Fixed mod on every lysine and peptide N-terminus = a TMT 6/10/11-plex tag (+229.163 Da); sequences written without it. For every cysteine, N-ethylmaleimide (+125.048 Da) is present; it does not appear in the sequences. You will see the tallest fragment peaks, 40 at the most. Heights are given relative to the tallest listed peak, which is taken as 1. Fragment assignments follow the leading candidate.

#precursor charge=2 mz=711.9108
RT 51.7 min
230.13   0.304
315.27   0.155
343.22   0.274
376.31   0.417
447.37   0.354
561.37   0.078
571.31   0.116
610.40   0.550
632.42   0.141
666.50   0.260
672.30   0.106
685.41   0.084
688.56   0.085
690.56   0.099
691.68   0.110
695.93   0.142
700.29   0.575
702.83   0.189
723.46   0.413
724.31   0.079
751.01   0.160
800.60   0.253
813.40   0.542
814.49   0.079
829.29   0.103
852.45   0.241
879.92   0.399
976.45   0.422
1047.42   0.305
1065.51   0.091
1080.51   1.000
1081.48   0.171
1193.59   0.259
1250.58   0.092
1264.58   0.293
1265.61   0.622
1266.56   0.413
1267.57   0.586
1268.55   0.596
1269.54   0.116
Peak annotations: 376.31: y1; 447.37: y2; 610.40: y3; 723.46: y4; 852.45: y5; 1080.51: y6; 343.22: b1; 571.31: b2; 700.29: b3; 813.40: b4; 976.45: b5; 1047.42: b6; 315.27: a1; 672.30: a3; 702.83: prec-H2O++; 724.31: y4 isotope; 814.49: b4 isotope; 1081.48: y6 isotope
Leading candidate: ICELYAK - 95%
Monoisotopic mass: 1421.7994 Da
Precursor mass error: +5.4 ppm
Intensity explained: 53%
Backbone bonds with an ion: 6 of 6
Observed mass: 1421.807 Da
Residues the ladder does not order: none

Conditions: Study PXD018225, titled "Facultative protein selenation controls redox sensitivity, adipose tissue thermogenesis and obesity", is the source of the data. Species: Mus musculus. Peptides were generated by digestion with trypsin. Run on LTQ Orbitrap Velos, fragmented with CID. MS2 resolution: low (0.5 m/z tolerance).